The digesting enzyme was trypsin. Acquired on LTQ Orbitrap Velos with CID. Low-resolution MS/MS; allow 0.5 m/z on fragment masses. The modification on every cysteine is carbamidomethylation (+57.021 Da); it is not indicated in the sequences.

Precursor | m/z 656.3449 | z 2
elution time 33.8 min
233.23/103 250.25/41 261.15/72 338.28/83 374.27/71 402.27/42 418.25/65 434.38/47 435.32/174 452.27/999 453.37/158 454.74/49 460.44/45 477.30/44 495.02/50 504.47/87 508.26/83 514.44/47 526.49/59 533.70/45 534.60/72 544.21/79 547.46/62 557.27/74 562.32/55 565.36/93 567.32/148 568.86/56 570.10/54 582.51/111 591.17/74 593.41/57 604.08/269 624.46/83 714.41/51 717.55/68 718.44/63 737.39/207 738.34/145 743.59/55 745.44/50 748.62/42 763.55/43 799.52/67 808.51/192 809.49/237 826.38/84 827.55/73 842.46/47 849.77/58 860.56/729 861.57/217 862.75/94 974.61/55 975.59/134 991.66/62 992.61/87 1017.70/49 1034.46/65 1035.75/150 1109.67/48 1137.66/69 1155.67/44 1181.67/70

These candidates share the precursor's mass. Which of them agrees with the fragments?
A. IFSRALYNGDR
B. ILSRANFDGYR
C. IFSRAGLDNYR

C, that is, IFSRAGLDNYR. Tally of matched b and y ions: 8 for A, 5 for B and 13 for C.

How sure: very strong, 99%
Peak labels:
  233.23 a2
  261.15 b2
  338.28 y2
  434.38 y3-H2O
  435.32 y3-NH3
  452.27 y3
  453.37 y3 iso1
  504.47 b4
  526.49 y9 2+
  547.46 a5
  567.32 y4
  717.55 a7
  737.39 y6
  745.44 b7
  808.51 y7
  842.46 b8-H2O
  860.56 b8
  861.57 b8 iso1
  974.61 b9
  1109.67 a10
  1137.66 b10
  1181.67 y10-NH3